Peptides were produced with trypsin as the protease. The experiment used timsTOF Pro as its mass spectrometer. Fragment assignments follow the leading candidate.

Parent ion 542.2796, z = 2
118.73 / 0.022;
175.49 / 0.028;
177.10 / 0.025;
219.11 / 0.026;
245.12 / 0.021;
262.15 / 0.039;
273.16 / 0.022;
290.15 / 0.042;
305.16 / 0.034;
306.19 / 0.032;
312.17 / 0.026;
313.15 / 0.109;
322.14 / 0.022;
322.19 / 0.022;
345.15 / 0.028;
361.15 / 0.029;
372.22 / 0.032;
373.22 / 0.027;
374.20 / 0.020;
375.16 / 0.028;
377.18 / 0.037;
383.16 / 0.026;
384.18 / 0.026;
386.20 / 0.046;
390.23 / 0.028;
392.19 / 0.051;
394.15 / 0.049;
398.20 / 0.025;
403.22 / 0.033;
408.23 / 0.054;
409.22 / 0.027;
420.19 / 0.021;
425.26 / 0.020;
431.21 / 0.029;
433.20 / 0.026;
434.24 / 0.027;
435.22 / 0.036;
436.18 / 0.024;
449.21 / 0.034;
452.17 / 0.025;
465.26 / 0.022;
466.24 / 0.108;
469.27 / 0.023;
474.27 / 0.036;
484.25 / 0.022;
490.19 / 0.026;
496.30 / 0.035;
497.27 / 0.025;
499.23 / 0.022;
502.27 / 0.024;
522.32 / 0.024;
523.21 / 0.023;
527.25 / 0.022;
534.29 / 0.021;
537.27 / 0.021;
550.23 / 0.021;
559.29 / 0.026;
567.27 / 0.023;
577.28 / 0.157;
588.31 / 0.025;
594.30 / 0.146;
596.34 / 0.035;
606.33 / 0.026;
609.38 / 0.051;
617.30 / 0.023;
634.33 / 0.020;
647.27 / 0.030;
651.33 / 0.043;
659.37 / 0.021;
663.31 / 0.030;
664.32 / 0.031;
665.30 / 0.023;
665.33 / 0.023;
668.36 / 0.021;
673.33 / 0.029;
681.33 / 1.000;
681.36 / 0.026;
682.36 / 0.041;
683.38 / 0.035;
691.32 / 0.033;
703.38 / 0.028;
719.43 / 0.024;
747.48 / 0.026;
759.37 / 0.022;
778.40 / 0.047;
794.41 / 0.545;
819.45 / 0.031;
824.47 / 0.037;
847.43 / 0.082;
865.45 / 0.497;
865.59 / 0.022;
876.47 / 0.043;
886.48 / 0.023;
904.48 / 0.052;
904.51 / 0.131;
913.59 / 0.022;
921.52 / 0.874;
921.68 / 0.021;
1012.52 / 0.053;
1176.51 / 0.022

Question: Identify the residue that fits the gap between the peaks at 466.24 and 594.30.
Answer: Spacing 128.06 -> glutamine (Q), residue mass 128.06.

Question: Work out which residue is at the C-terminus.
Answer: The residue is arginine (R).

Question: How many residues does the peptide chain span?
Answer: 10 amino acid residues.

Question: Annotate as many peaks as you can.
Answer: {"681.33": "y6", "794.41": "y7", "865.45": "y8", "577.28": "y5-NH3", "594.30": "y5", "466.24": "y4", "1012.52": "y9", "392.19": "y3-NH3", "386.20": "internal-LSQG", "290.15": "b3", "262.15": "y2", "449.21": "y4-NH3", "663.31": "y6-H2O", "409.22": "y3", "219.11": "b2", "245.12": "y2-NH3"}

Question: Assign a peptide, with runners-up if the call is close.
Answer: AFALSQGFSR (prob. 99%)

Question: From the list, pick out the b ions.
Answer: b2 and b3.